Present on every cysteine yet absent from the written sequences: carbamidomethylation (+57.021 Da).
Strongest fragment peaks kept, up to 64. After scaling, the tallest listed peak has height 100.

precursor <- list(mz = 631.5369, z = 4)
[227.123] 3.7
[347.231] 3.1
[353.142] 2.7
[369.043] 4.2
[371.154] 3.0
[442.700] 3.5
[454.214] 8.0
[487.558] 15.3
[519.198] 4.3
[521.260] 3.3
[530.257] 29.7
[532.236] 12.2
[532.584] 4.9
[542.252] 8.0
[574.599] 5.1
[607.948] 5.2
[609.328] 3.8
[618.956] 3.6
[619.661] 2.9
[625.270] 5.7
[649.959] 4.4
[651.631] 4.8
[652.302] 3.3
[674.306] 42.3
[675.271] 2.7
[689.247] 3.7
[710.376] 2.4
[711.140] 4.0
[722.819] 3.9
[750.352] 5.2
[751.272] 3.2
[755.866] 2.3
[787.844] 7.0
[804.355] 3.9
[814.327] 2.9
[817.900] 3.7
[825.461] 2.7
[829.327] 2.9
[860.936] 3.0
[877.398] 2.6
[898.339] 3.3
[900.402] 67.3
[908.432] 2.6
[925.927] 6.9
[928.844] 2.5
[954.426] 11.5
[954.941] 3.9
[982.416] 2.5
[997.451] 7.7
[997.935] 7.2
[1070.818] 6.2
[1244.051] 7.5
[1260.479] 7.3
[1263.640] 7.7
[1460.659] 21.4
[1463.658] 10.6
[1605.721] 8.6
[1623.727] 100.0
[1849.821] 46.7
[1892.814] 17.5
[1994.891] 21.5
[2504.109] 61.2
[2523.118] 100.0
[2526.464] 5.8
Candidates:
1. DDREDITHTYK[hydroxyisobutyryl]YPEGSPEER: 0.40
2. other: 0.60
Precursor neutral mass: 2522.118 Da
Assignments: internal PEGS 371.154, b_11+++ 487.558, y_4+ 530.257, y_9++ 532.236, y_6+ 674.306, y_8+ 900.402, a_8+ 954.426, b_8+ 982.416, b_16++ 997.451, b_11+ 1460.659, b_12-H2O+ 1605.721, b_12+ 1623.727, b_14+ 1849.821, precursor+ 2523.118

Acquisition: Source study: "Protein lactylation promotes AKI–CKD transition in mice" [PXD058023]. Species: Mus musculus. Proteins were subjected to digestion with trypsin. The instrument used was timsTOF Pro. These are deconvoluted peaks, so an ion of higher charge, the precursor included, can appear at its 1+ m/z.